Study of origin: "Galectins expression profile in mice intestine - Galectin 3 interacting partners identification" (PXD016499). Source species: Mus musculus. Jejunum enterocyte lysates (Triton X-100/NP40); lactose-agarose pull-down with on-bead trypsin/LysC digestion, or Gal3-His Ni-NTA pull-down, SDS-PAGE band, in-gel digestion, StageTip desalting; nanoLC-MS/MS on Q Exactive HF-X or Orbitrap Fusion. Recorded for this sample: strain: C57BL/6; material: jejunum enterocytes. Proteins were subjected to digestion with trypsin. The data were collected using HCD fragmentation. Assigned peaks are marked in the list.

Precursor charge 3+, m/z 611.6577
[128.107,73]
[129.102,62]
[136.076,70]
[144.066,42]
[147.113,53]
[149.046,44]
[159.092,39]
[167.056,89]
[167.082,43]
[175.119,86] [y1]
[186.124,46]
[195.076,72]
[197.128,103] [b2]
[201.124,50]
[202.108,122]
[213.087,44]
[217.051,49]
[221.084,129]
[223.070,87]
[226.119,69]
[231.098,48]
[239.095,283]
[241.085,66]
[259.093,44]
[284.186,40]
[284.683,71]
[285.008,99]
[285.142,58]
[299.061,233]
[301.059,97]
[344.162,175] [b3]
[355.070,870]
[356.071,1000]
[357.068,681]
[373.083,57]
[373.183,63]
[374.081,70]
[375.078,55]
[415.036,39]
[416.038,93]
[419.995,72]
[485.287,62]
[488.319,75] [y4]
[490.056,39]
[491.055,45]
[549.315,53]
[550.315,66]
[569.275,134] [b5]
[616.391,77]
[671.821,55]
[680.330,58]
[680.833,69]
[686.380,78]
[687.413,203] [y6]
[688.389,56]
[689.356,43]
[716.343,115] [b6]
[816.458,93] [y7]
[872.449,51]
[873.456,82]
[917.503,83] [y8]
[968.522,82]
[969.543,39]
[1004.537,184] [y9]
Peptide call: (+26.02)-LGM(+15.99)PQFLSTEAQSLLR
Confidence: strong
Also possible: -
PTMs: an acetaldehyde adduct on the N-terminus and oxidation on M3
Matched intensity: 17%
Backbone bonds with an ion: 10 of 15
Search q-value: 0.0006
From protein: Ribosomal protein S6 kinase alpha-1 (Rps6ka1, P18653)
Position in protein: 268-283
Protein's organism: Mus musculus
Neutral mass: 1831.951 Da
Residues the ladder does not order: L1-G2, P4-Q5, A11-Q12, S13-L15